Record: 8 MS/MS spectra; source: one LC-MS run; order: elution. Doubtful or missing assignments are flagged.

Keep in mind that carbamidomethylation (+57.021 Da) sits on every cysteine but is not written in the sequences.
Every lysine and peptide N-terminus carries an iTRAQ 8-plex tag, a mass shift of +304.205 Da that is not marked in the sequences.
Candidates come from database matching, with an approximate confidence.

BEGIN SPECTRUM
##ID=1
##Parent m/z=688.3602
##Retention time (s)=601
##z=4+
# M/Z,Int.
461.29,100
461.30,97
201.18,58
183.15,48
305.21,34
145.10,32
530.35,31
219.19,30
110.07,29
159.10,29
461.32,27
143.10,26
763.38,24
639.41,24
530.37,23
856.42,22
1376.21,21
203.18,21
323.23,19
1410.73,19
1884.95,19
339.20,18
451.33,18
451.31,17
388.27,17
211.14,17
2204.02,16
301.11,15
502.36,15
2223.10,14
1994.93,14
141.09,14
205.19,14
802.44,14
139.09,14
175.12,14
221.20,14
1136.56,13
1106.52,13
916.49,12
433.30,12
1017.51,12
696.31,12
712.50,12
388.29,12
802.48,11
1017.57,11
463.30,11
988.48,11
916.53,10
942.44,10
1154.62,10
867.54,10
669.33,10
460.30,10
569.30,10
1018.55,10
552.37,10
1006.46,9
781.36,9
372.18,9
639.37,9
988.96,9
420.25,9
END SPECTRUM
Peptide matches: no confident match

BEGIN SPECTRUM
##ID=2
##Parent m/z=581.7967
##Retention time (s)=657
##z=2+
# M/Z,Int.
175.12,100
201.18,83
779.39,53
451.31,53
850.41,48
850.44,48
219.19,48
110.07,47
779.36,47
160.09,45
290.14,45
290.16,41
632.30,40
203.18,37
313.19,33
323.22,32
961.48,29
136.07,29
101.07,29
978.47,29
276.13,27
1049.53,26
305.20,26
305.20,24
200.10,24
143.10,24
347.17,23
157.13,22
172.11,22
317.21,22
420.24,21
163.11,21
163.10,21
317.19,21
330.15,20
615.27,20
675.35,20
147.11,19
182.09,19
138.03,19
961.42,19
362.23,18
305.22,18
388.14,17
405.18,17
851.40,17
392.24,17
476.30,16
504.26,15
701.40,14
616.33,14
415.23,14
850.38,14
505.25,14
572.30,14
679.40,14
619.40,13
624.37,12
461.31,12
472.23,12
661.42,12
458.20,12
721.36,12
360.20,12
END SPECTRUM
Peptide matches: no confident match

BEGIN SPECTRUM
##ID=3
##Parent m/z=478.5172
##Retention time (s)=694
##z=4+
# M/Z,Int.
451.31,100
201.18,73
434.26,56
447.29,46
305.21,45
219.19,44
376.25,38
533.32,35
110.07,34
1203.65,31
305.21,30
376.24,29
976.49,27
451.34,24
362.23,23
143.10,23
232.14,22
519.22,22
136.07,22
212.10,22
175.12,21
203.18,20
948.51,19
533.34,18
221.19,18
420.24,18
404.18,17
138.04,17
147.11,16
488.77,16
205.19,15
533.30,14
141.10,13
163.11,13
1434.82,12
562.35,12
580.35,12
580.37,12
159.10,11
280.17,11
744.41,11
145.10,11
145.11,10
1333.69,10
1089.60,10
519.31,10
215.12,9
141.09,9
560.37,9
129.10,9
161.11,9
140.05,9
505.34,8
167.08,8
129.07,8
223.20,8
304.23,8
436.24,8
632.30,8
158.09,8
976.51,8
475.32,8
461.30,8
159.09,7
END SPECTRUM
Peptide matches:
1) AWREELNEQK (confidence 70%)
2) none of these (confidence 30%)
Labelled peaks: [(451.31, "y1"), (376.25, "b1"), (1203.65, "b7"), (305.21, "tag ion"), (562.35, "y2-17"), (1089.60, "b6"), (976.51, "b5"), (159.09, "imm W")]

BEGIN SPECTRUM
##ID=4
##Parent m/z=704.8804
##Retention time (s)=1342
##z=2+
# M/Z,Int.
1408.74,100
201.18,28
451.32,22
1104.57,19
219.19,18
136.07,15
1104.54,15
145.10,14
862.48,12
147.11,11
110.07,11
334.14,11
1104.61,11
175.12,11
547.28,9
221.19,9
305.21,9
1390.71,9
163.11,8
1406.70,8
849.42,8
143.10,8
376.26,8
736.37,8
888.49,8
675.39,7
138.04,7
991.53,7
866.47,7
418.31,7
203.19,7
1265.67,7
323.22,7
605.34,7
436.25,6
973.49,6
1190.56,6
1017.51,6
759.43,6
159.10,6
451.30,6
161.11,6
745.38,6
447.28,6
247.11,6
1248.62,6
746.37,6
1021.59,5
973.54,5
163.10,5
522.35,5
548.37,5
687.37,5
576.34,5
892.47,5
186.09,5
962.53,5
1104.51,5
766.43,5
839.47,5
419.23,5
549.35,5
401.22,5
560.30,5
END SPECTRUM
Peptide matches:
1) SELLDEVGSR (confidence 75%)
2) none of these (confidence 25%)
Labelled peaks: [(862.48, "b5"), (175.12, "y1"), (547.28, "y5"), (888.49, "y8"), (991.53, "b6"), (1017.51, "y9"), (401.22, "y4-17")]

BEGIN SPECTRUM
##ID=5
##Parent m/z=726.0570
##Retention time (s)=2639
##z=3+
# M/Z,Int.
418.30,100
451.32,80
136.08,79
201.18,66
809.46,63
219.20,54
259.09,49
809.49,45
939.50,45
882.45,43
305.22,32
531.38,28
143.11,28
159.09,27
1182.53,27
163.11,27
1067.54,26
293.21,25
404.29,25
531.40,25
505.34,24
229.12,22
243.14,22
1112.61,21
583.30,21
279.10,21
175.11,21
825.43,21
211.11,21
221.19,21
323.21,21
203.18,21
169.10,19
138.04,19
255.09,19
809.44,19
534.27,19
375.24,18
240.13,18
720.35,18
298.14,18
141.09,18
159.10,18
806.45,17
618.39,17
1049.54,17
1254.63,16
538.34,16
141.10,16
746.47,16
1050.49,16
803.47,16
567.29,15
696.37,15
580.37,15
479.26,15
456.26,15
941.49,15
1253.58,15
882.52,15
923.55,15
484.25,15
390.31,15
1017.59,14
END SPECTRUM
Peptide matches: no confident match

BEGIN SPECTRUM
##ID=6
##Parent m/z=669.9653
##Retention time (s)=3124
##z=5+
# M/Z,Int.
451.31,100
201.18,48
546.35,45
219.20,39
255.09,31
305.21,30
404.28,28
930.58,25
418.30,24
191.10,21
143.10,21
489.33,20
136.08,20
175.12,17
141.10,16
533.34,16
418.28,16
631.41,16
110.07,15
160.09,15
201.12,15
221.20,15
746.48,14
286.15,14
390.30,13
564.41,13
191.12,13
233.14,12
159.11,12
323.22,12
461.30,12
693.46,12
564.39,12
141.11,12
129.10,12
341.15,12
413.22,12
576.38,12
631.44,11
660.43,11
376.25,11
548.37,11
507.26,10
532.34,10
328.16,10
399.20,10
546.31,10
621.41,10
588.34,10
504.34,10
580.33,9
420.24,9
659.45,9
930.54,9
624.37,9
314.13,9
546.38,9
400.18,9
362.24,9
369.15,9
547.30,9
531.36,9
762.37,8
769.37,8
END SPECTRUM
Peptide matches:
1) LAGISPSVDTSLSPDSSPTFLFSNGLK (confidence 75%)
2) none of these (confidence 25%)
Labelled peaks: [(451.31, "y1"), (546.35, "b3"), (305.21, "tag ion"), (418.30, "b1"), (489.33, "b2"), (746.48, "b5"), (390.30, "a1"), (564.41, "y2"), (621.41, "y3"), (930.54, "b7")]

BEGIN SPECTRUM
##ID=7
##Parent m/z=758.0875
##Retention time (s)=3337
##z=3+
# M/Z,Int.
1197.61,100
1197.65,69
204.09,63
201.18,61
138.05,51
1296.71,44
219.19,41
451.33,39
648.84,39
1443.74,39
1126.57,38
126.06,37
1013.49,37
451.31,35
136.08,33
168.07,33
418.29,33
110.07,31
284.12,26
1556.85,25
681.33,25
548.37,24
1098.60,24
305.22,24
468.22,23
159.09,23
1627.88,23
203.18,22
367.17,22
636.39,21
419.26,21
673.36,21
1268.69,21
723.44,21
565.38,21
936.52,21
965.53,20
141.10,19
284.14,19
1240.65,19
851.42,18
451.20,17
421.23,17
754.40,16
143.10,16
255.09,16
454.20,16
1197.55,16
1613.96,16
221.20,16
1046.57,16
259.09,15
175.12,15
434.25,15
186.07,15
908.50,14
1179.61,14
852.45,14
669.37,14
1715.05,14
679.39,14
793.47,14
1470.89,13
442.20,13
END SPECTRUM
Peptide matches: unidentified

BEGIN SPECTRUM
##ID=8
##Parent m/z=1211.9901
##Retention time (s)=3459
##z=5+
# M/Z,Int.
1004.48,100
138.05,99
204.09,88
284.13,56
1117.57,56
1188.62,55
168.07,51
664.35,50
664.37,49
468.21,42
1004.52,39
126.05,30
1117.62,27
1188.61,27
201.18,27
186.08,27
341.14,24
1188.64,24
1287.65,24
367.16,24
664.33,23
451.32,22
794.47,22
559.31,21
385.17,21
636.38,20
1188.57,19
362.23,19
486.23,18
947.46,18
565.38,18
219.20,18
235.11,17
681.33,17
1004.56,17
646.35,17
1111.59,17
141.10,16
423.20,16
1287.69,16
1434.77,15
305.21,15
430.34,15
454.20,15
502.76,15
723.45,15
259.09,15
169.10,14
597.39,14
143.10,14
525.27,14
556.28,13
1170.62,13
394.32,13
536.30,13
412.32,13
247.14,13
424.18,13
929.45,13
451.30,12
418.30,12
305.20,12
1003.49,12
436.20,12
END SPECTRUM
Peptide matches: unassigned

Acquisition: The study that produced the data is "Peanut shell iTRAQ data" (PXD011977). Origin (species): Arachis hypogaea. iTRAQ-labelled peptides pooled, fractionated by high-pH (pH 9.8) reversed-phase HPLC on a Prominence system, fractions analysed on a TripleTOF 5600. The sample: run type: fraction series; material: shell; extract: high-pH reversed-phase peptide fraction; itraq channels: mixed treatment conditions. The peptides come from proteins digested with trypsin. What were the spectra measured on? TripleTOF 5600.